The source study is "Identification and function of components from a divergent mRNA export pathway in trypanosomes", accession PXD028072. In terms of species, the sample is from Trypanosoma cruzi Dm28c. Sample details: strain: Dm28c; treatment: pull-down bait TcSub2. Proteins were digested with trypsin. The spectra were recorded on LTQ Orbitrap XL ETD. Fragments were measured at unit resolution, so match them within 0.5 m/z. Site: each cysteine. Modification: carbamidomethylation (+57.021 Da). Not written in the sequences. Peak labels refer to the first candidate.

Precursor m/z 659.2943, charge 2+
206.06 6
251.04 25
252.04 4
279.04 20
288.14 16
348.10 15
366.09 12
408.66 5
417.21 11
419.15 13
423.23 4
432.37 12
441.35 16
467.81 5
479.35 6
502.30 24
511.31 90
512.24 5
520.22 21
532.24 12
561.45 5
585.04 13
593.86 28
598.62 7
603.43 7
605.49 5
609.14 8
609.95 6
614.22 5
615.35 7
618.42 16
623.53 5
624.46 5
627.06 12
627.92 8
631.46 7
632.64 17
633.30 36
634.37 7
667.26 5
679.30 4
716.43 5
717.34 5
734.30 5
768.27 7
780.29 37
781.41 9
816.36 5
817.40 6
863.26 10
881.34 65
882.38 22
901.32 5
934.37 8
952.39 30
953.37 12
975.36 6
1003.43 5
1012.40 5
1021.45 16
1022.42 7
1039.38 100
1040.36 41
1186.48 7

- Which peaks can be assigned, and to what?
  251.04  a2
279.04  b2
288.14  y2
348.10  b3-H2O
366.09  b3
417.21  y3
419.15  b4-H2O
432.37  y7-H2O²⁺
441.35  y7²⁺
511.31  y9-H2O²⁺
520.22  y9²⁺ or b5-H2O
532.24  y4
593.86  y10²⁺
615.35  y5-H2O
633.30  y5
634.37  y5 iso1
667.26  b6-H2O
768.27  b7-H2O
780.29  y6
781.41  y6 iso1
863.26  y7-H2O
881.34  y7
882.38  y7 iso1
901.32  b8
934.37  y8-H2O
952.39  y8
953.37  y8 iso1
1012.40  b9-H2O
1021.45  y9-H2O
1039.38  y9
1040.36  y9 iso1
1186.48  y10

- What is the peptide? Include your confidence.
  1) MFSATM[+15.9949]TDELR | 99%

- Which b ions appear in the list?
  b2, b3 and b8.

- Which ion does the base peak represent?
  That peak, m/z 1039.38, is y9: the last 9 residues (SATMTDELR), charge 1+.

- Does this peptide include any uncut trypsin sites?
  The peptide contains none.

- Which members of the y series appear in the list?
  y2, y3, y4, y5, y6, y7, y8, y9 and y10.